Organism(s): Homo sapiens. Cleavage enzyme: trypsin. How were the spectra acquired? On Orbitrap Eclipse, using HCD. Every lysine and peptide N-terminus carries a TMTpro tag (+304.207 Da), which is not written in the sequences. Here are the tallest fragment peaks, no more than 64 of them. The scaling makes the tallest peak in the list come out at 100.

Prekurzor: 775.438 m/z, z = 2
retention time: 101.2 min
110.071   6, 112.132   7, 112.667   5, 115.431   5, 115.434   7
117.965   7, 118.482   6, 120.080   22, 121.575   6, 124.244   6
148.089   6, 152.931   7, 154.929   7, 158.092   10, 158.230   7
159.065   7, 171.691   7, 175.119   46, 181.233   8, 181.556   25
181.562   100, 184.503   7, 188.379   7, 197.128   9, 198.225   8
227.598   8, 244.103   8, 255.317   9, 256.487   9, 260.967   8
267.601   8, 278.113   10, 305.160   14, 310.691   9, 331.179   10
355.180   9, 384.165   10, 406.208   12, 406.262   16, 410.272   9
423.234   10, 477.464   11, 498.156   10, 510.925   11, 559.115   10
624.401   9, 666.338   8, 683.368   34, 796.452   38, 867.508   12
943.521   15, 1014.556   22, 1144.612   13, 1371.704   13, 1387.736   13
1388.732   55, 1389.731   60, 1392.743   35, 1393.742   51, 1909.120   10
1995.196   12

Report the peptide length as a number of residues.
Residue count: 10.

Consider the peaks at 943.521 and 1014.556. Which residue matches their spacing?
The difference is 71.035, which corresponds to alanine (A), residue mass 71.037.

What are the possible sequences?
TYNIFAITFR (confidence 0.99)

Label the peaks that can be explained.
175.119 is y1, 423.234 is y3, 867.508 is y7, 1144.612 is y9, 406.262 is b1, 683.368 is b3, 796.452 is b4, 943.521 is b5, 1014.556 is b6, 158.092 is y1-NH3, 305.160 is y2-NH3, 406.208 is y3-NH3, 666.338 is b3-NH3, 120.080 is imm(F)

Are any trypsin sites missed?
It has none.

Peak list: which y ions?
y1, y3, y7 and y9.